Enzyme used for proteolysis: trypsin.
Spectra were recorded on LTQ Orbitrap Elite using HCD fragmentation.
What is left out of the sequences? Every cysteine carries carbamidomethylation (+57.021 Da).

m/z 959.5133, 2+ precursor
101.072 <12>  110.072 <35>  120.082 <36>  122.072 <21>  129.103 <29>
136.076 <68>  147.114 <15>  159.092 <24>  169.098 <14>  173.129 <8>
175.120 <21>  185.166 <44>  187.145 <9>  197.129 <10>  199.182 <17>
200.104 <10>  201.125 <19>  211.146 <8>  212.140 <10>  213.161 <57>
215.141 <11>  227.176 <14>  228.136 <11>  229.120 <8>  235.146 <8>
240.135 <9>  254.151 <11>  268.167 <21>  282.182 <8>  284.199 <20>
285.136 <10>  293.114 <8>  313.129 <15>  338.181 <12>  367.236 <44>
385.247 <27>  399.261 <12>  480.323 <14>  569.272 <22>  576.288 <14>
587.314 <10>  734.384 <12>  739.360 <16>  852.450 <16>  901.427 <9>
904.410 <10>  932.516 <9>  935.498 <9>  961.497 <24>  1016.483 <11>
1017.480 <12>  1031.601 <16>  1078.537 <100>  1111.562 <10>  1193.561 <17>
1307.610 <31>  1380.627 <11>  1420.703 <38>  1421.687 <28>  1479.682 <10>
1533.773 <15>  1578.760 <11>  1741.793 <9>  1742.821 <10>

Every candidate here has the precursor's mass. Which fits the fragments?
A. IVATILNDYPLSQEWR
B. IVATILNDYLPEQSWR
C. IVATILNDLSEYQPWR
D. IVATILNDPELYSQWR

D fits best. How many b and y ions does each candidate match? 9 for A, 10 for B, 9 for C and 12 for D.

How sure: very strong, 99%
Peak labels: 175.120 is y1, 576.288 is y4, 739.360 is y5, 852.450 is y6, 1078.537 is y8, 1193.561 is y9, 1307.610 is y10, 1420.703 is y11, 1533.773 is y12, 213.161 is b2, 284.199 is b3, 385.247 is b4, 367.236 is b4-H2O, 480.323 is b5-H2O, 185.166 is a2, 187.145 is internal-TI-CO, 197.129 is internal-TI-H2O, 199.182 is internal-IL-CO, 215.141 is internal-TI, 227.176 is internal-IL, 228.136 is internal-LN, 399.261 is internal-ATIL, 101.072 is Imm-Q, 136.076 is Imm-Y, 159.092 is Imm-W